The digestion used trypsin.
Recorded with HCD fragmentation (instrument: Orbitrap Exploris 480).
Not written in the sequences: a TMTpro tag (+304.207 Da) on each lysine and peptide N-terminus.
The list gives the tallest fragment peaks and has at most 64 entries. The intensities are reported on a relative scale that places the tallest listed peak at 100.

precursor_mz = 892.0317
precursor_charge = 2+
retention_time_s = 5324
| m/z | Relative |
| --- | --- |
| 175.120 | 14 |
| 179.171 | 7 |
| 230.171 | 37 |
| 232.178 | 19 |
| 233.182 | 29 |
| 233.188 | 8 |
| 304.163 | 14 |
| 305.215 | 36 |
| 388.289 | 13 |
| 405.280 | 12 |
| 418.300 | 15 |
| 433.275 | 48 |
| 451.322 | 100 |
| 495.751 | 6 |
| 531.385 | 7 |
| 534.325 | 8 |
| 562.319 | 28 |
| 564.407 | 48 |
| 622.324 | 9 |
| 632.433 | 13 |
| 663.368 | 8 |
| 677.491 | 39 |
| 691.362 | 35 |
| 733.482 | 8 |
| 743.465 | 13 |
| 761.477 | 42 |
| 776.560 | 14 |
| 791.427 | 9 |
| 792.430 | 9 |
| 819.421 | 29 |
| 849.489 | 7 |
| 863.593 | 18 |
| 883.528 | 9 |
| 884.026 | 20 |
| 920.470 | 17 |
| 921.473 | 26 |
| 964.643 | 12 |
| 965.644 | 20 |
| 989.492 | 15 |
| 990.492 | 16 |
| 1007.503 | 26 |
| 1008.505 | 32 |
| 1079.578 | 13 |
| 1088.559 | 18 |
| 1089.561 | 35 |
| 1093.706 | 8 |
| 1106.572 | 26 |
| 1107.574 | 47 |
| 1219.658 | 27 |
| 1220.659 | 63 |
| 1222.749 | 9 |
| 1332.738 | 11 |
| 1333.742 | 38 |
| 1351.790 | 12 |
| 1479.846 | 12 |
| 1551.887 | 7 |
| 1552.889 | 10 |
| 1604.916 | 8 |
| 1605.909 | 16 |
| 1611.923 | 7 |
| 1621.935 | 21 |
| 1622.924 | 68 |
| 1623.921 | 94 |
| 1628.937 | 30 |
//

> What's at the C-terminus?
Lysine, symbol K.

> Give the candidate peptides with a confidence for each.
QEEQTSVLLK (99%)

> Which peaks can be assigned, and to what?
m/z 305.22: cleaved tag
m/z 405.28: a1
m/z 433.28: b1
m/z 451.32: y1
m/z 534.33: a2
m/z 562.32: b2
m/z 564.41: y2
m/z 663.37: a3
m/z 677.49: y3
m/z 691.36: b3
m/z 776.56: y4
m/z 791.43: a4
m/z 819.42: b4
m/z 863.59: y5
m/z 920.47: b5
m/z 964.64: y6
m/z 989.49: b6-H2O
m/z 990.49: b6-H2O+i
m/z 1007.50: b6
m/z 1008.51: b6+i
m/z 1088.56: b7-H2O
m/z 1106.57: b7
m/z 1219.66: b8
m/z 1332.74: b9

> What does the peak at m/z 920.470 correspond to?
m/z 920.470 corresponds to b5, i.e. the first 5 residues (QEEQT), charge 1+.

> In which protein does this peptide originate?
Nesprin-1 (Syne1, Q6ZWR6), residues 7261 to 7270.

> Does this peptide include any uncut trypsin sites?
Missed sites: 0.

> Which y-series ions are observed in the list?
y1, y2, y3, y4, y5 and y6.